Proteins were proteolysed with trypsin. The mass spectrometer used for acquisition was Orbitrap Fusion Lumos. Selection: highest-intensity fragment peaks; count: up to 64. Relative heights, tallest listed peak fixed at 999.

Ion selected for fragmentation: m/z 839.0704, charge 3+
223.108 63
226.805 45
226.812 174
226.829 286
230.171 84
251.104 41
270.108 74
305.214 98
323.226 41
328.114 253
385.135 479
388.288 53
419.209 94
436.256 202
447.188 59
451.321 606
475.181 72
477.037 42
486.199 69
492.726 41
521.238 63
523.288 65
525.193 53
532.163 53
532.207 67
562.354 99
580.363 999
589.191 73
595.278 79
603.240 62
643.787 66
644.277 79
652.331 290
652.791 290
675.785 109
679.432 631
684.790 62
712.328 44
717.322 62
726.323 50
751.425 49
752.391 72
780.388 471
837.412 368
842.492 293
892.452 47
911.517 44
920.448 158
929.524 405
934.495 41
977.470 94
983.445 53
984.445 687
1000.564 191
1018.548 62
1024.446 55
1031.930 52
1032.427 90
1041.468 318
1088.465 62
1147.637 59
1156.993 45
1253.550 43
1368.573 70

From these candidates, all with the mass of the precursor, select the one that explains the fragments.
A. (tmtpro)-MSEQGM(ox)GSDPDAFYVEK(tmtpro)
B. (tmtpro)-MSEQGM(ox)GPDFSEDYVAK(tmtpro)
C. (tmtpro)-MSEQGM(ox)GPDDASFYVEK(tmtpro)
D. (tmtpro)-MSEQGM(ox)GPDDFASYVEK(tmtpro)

It is D, (tmtpro)-MSEQGM(ox)GPDDFASYVEK(tmtpro).

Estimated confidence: 99%
Annotation:
SY-CO internal 223.11
SY internal 251.10
GPD internal 270.11
tag ion 305.21
PDD internal 328.11
GPDD internal 385.14
b1 436.26
y1 451.32
PDDF internal 475.18
b2 523.29
y2-H2O 562.35
y2 580.36
b3 652.33
y3 679.43
a4 752.39
b4 780.39
b5 837.41
y4 842.49
y5-H2O 911.52
b6-CH4SO 920.45
y5 929.52
b7-CH4SO 977.47
b6 984.45
y6 1000.56
b7-NH3 1024.45
b7 1041.47
y7 1147.64
b9 1253.55
b10 1368.57